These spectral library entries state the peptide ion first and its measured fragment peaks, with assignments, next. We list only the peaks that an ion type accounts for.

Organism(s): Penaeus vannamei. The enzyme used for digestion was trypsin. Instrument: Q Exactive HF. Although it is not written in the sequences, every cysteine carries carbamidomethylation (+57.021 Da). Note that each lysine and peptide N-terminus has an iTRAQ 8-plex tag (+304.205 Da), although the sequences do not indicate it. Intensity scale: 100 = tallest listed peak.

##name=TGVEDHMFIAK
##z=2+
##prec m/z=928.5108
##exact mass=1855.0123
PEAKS
• 110.07 : 48 = immonium H
• 305.21 : 75 = whole tag
• 445.27 : 11 = b2-H2O
• 451.32 : 97 = y1
• 463.28 : 30 = b2
• 472.24 : 48 = b6++
• 505.33 : 22 = y2-NH3
• 522.35 : 62 = y2
• 534.35 : 22 = a3
• 537.76 : 34 = b7++
• 562.35 : 35 = b3
• 611.30 : 38 = b8++
• 635.44 : 26 = y3
• 667.84 : 10 = b9++
• 691.39 : 30 = b4
• 782.51 : 30 = y4
• 788.41 : 11 = b5-H2O
• 806.42 : 100 = b5
• 913.56 : 16 = y5
• 919.52 : 29 = precursor-H2O++
• 920.00 : 21 = precursor-NH3++
• 943.48 : 51 = b6
• 1046.53 : 11 = a7
• 1050.61 : 38 = y6
• 1074.51 : 29 = b7
• 1221.58 : 37 = b8
• 1334.67 : 29 = b9
• 1375.74 : 13 = y9-H2O
• 1405.70 : 16 = b10
Probability correct: 99%